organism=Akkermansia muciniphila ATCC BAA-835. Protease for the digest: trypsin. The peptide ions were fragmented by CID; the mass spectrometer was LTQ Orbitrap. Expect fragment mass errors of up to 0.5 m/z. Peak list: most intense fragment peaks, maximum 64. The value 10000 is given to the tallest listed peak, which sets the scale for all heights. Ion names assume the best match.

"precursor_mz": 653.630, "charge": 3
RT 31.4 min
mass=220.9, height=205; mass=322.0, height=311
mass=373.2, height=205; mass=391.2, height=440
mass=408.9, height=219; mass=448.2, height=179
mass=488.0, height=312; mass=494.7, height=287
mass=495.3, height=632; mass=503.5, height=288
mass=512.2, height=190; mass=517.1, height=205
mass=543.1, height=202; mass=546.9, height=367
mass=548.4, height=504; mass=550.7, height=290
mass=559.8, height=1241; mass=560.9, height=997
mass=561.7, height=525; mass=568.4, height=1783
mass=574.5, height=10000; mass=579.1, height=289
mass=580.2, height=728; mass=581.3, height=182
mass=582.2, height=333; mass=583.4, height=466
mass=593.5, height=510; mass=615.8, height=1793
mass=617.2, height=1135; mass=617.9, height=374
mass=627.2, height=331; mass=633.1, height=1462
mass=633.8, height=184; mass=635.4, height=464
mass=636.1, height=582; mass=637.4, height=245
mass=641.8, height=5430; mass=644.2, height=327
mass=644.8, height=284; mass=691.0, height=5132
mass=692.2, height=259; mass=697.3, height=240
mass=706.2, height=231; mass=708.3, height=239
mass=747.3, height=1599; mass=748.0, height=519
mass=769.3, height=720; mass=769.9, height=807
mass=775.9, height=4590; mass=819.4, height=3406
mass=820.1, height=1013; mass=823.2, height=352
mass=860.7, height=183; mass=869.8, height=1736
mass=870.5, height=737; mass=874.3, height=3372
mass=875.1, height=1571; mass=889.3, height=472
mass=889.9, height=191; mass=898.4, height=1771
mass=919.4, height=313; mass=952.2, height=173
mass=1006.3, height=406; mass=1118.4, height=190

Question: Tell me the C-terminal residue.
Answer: That is arginine (R).

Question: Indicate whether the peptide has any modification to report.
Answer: Yes, report carbamidomethylation on C12.

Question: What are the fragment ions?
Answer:
y4 548.4
y8 2+ 495.3
y9 1118.4
y9 2+ 559.8
y10 2+ 617.2
y11 2+ 691.0
y12 2+ 747.3
y13 2+ 775.9
y14 2+ 819.4
y15 2+ 869.8
y16 2+ 898.4
b13 2+ 706.2
b4-H2O 391.2
b7-H2O 708.3

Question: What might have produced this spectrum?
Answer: YGTSGLFDEGSC(+57.02)HPYLR - 99%

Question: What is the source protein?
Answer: Glutamine amidotransferase class-II (Amuc_0458, B2UNI4), residues 124 to 140.

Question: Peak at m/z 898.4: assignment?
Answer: For m/z 898.4, the assignment is y16 2+: the last 16 residues (GTSGLFDEGSCHPYLR), charge 2+.

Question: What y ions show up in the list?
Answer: y4, y8, y9, y10, y11, y12, y13, y14, y15 and y16.

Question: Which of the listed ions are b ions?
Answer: b13.